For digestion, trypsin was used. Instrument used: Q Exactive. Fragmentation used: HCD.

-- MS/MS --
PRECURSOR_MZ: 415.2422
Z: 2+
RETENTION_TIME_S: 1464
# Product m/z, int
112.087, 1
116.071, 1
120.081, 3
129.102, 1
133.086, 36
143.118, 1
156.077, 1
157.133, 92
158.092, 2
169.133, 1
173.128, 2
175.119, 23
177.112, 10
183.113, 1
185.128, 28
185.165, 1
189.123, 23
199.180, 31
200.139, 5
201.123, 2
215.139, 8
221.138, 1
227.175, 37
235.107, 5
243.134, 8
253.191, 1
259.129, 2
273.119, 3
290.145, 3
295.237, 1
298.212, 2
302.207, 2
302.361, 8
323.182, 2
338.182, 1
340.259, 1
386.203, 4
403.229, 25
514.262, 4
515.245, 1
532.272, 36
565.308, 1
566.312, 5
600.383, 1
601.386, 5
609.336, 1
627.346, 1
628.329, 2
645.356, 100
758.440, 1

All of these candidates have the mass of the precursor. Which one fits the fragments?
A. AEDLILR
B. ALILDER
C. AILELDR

AILELDR, option C. Matches among the b and y ions: 2 for A, 7 for B and 9 for C.

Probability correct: 99%
Fragment matches: 175.119 -> y1, 290.145 -> y2, 403.229 -> y3, 532.272 -> y4, 645.356 -> y5, 323.182 -> y5++, 758.440 -> y6, 185.128 -> b2, 298.212 -> b3, 158.092 -> y1-NH3, 273.119 -> y2-NH3, 386.203 -> y3-NH3, 514.262 -> y4-H2O, 515.245 -> y4-NH3, 627.346 -> y5-H2O, 628.329 -> y5-NH3, 157.133 -> a2, 199.180 -> int(IL-CO), 215.139 -> int(LE-CO), 227.175 -> int(IL), 243.134 -> int(LE), 112.087 -> imm. R-NH3